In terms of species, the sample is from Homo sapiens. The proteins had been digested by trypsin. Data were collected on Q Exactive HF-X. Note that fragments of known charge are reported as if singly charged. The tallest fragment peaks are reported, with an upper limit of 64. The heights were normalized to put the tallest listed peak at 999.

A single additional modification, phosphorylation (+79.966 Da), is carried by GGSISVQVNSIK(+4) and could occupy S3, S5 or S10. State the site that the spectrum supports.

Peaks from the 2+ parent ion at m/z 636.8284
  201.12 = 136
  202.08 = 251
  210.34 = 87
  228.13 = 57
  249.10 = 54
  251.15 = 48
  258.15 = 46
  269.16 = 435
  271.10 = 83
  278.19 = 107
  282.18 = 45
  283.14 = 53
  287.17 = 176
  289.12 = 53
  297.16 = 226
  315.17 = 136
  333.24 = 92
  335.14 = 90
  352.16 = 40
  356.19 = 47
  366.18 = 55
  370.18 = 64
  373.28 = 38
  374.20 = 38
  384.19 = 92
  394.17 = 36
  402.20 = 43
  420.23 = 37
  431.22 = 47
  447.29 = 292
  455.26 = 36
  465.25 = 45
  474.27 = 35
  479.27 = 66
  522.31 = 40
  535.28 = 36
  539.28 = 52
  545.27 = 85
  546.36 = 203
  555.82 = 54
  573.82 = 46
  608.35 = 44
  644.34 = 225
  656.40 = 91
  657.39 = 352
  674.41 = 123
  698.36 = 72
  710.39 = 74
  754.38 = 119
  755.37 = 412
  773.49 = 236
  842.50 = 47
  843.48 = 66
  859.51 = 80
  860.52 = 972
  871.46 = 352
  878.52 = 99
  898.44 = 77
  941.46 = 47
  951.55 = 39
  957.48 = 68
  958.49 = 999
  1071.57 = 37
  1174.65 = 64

S10, not S5, is consistent with y4 at 545.27, y5 at 644.34 and y7 at 871.46. The assignment to S10 agrees with b3 at 202.08, y7 at 871.46 and y8 at 958.49, while the assignment to S3 does not. The modification resides on S10; written in full, GGSISVQVNS(ph)IK(+4).

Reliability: 99%
Peak identities: internal SI 201.12 | b3 202.08 | internal VQ 228.13 | internal GSI 258.15 | a4 287.17 | b4-H2O 297.16 | b4 315.17 | y3-H3PO4 333.24 | a5 374.20 | b5-H2O 384.19 | b5 402.20 | y3 431.22 | y4-H3PO4 447.29 | y4 545.27 | y5-H3PO4 546.36 | y5 644.34 | y6-H3PO4 674.41 | b8-H2O 710.39 | y6-H2O 754.38 | y6-NH3 755.37 | y7-H3PO4 773.49 | y8-H3PO4 860.52 | y7 871.46 | y8-NH3 941.46 | y8 958.49 | y9 1071.57